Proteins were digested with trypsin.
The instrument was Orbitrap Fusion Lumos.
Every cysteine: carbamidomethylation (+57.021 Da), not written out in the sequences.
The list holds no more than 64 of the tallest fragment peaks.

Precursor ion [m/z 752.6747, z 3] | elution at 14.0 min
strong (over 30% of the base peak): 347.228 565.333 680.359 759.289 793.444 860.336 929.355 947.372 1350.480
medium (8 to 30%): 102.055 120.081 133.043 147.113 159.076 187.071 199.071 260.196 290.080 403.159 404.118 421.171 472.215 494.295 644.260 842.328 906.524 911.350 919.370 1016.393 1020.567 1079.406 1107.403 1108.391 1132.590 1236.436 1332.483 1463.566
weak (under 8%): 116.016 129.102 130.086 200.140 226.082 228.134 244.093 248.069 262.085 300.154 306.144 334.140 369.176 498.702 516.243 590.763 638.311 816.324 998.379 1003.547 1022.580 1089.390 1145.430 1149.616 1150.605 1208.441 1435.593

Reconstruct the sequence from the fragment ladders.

The precursor ion at m/z 752.6747 carries charge 3+, so its neutral mass is 2255.002 Da.

y fragments, read from the C-terminus, starting with one water and one proton (19.018):
y1 147.113: +128.095 = K
y2 260.196: +113.083 = L/I
y3 347.228: +87.032 = S
y4 494.295: +147.067 = F
y5 565.333: +71.038 = A
y6 680.359: +115.026 = D
y7 793.444: +113.085 = L/I
y8 906.524: +113.080 = L/I
y9 1020.567: +114.043 = N
y10 1149.616: +129.049 = E
Last y ion to MH+: 1106.39 = an open gap

b series, reading in from the N-terminus, initial value a proton (1.007):
b? 187.071: +186.064 = a gap, perhaps W, or A + D, or E + G
b? 472.215: +285.144 = a gap, perhaps E + R, or V + W
b? 644.260: +172.045 = a gap, perhaps D + G
b? 759.289: +115.029 = D
b? 860.336: +101.047 = T
b? 947.372: +87.036 = S
b? 1107.403: +160.031 = C(+57.02)
b? 1236.436: +129.033 = E
b? 1350.480: +114.044 = N
b? 1463.566: +113.086 = L/I

Sequence with mass gaps: {186.064}{285.144}{172.045}DTSCENLLDAFSLK. Mass does not tell L from I, so L stands for either.

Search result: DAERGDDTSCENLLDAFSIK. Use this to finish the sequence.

DA accounts for the 186.064 gap (calc. 186.064).
ER accounts for the 285.144 gap (calc. 285.144).
GD accounts for the 172.045 gap (calc. 172.048).
Peptide mass: 2255.001 Da (calculated).

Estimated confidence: 99%
Peak annotations: y7 at 793.44; y6 at 680.36; b7 at 759.29; b9 at 947.37; b9-H2O at 929.36; b8 at 860.34; b12 at 1350.48; y3 at 347.23; y5 at 565.33; b11 at 1236.44; y9 at 1020.57; C(cam) immonium at 133.04; y8 at 906.52; b13 at 1463.57; b6 at 644.26; y4 at 494.30; b8-H2O at 842.33; y1 at 147.11; a9 at 919.37; b10 at 1107.40; E immonium at 102.06; a10 at 1079.41; internal DAFS at 421.17; y10-NH3 at 1132.59; b2 at 187.07; b4 at 472.22; internal CE at 290.08; y2 at 260.20; F immonium at 120.08; a2 at 159.08; b12-H2O at 1332.48; y10 at 1149.62; a11 at 1208.44; y9-NH3 at 1003.55; internal LDA at 300.15; internal EN-H2O at 226.08; y1-NH3 at 130.09; internal NL-CO at 200.14; b10-H2O at 1089.39; internal DAF at 334.14; internal EN at 244.09; y1-H2O at 129.10; internal NL at 228.13; internal CE-CO at 262.09; internal AFS at 306.14; internal SC at 248.07